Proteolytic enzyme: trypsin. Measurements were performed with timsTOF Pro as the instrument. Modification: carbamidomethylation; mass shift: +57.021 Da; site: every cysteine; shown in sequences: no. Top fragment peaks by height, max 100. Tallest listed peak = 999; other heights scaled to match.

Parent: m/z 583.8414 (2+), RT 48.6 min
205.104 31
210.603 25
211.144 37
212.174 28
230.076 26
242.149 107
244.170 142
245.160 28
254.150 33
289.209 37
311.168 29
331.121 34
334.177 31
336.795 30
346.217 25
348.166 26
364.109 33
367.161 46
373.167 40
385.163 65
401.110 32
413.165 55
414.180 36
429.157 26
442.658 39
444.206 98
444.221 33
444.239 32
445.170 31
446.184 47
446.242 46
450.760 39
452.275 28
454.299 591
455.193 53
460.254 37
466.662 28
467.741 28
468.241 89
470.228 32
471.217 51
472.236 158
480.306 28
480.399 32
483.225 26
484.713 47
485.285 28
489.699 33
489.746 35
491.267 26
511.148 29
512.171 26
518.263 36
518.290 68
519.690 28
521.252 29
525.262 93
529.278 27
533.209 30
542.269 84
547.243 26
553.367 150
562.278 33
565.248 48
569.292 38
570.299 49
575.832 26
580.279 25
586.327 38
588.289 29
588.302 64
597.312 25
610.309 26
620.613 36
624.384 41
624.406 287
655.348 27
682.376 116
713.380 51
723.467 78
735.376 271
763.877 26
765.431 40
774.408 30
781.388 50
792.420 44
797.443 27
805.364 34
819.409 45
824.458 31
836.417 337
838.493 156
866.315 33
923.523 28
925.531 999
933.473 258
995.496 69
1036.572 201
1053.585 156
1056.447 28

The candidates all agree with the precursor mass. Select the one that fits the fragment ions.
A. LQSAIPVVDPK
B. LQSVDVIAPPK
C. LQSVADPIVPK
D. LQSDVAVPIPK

Answer: D, LQSDVAVPIPK. Matched b and y ion counts: 6 for A, 7 for B, 8 for C and 11 for D.

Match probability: 99%
What each peak is: int(PI) = 211.144 | b2 = 242.149 | b3-H2O = 311.168 | int(QSD) = 331.121 | int(SDVA) = 373.167 | b4 = 444.206 | y4 = 454.299 | y10-H2O²⁺ = 518.290 | b5-H2O = 525.262 | y5 = 553.367 | y6 = 624.406 | b7 = 713.380 | y7 = 723.467 | b8-H2O = 792.420 | y8 = 838.493 | b9 = 923.523 | y9 = 925.531 | y10-NH3 = 1036.572 | y10 = 1053.585